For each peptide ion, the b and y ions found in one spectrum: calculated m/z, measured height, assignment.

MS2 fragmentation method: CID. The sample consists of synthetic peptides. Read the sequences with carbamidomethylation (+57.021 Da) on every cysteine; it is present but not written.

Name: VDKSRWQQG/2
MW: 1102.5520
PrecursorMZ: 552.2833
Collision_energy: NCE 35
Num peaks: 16
204.098 5 y2
215.103 2 b2
343.198 5 b3
430.230 5 b4
445.236 100 y7^2
450.738 10 b7^2
502.749 34 y8^2
514.767 27 b8^2
518.236 5 y4
586.331 12 b5
674.337 12 y5
761.369 46 y6
772.410 10 b6
889.464 10 y7
900.469 29 b7
1004.491 2 y8

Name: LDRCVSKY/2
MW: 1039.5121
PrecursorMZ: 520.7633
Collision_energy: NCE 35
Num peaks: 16
182.081 12 y1
229.118 2 b2
310.176 12 y2
366.179 4 b6^2
385.219 8 b3
397.208 13 y3
406.708 47 y6^2
430.226 58 b7^2
464.221 8 y7^2
496.277 2 y4
545.250 5 b4
644.318 65 b5
656.307 3 y5
731.350 100 b6
812.408 2 y6
859.445 23 b7

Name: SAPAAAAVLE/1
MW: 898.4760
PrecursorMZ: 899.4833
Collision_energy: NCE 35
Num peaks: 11
327.166 3 b4
398.203 9 b5
469.241 4 b6
502.287 6 y5
540.278 21 b7
573.324 4 y6
639.346 100 b8
644.361 3 y7
741.414 40 y8
752.430 82 b9
812.451 6 y9

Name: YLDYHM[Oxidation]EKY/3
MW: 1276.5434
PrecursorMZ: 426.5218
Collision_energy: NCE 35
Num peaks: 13
182.081 3 y1
277.155 14 b2
310.176 1 y2
346.656 1 b5^2
362.160 4 y5^2
392.182 7 b3
443.692 27 y6^2
501.205 100 y7^2
548.742 3 b8^2
557.747 45 y8^2
586.254 2 y4
692.304 1 b5
723.313 1 y5

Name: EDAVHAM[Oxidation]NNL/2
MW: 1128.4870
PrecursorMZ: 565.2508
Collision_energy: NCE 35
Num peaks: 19
245.077 4 b2
246.145 6 y2
316.114 3 b3
360.188 12 y3
415.182 4 b4
442.682 2 b8^2
499.703 100 b9^2
500.729 14 y9^2
507.223 11 y4
552.241 13 b5
578.260 5 y5
623.278 3 b6
715.319 12 y6
770.314 16 b7
814.388 2 y7
884.357 7 b8
885.425 11 y8
998.400 2 b9
1000.452 5 y9

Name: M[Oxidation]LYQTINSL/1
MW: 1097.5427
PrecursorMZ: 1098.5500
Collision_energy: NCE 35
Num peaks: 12
333.177 1 y3
424.190 24 b3
446.261 2 y4
547.309 8 y5
552.249 40 b4
653.296 41 b5
675.367 25 y6
766.380 100 b6
838.430 28 y7
880.423 49 b7
951.515 2 y8
967.455 93 b8

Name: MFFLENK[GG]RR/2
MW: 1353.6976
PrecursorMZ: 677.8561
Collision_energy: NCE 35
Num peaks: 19
279.116 63 b2
331.220 4 y2
344.204 62 y4^2
408.725 26 y5^2
426.185 100 b3
465.267 19 y6^2
512.750 27 b7^2
539.269 56 b4
573.358 12 y3
590.800 13 b8^2
612.336 64 y8^2
668.311 36 b5
687.401 18 y4
782.354 27 b6
816.443 8 y5
929.528 8 y6
1024.492 10 b7
1076.596 2 y7
1180.593 58 b8

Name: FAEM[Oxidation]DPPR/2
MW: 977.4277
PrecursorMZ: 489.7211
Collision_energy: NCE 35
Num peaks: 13
175.119 3 y1
219.113 9 b2
272.172 4 y2
348.155 5 b3
369.224 100 y3
380.668 13 y6^2
416.187 6 y7^2
484.251 1 y4
610.218 66 b5
631.287 9 y5
707.271 1 b6
760.329 19 y6
831.367 4 y7

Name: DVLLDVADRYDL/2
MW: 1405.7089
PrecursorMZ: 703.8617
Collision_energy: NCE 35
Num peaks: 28
215.103 6 b2
247.129 14 y2
328.187 18 b3
376.682 1 y6^2
410.192 8 y3
426.217 7 y7^2
441.271 13 b4
483.730 4 y8^2
499.269 11 b9^2
540.272 6 y9^2
556.298 7 b5
566.293 8 y4
580.801 8 b10^2
596.814 22 y10^2
638.314 100 b11^2
646.348 21 y11^2
655.366 28 b6
681.320 56 y5
726.403 15 b7
752.357 22 y6
841.430 7 b8
851.426 9 y7
966.453 25 y8
997.531 46 b9
1079.537 11 y9
1160.595 47 b10
1192.621 2 y10
1275.622 14 b11

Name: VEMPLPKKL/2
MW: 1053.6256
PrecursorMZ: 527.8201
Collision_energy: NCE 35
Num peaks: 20
229.118 70 b2
243.176 5 y4^2
260.197 7 y2
299.718 7 y5^2
348.244 10 y6^2
360.159 11 b3
388.292 3 y3
398.225 4 b7^2
413.765 96 y7^2
457.212 4 b4
462.273 57 b8^2
478.286 10 y8^2
485.345 29 y4
570.296 8 b5
598.429 4 y5
695.481 100 y6
795.443 5 b7
826.522 38 y7
923.538 5 b8
955.565 2 y8

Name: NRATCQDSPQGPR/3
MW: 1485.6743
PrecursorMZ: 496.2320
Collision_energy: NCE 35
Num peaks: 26
271.151 5 b2
272.172 8 y2
277.656 40 y5^2
302.137 7 b5^2
321.172 15 y6^2
329.193 32 y3
342.188 3 b3
366.166 17 b6^2
378.685 2 y7^2
423.680 43 b7^2
443.236 23 b4
457.252 8 y4
467.196 100 b8^2
515.722 2 b9^2
522.730 8 y9^2
554.305 69 y5
573.254 1 y10^2
579.751 20 b10^2
603.267 12 b5
608.262 8 b11^2
641.337 27 y6
731.325 3 b6
756.363 23 y7
846.352 6 b7
884.422 5 y8
933.384 15 b8

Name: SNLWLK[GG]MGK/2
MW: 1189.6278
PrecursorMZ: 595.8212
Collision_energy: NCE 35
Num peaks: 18
202.082 32 b2
204.134 10 y2
315.166 33 b3
335.175 36 y3
438.742 5 y6^2
494.258 2 b7^2
495.284 25 y7^2
501.246 29 b4
522.768 1 b8^2
552.305 7 y8^2
577.313 79 y4
614.330 23 b5
690.397 100 y5
856.468 20 b6
876.476 97 y6
987.508 14 b7
989.560 27 y7
1044.530 10 b8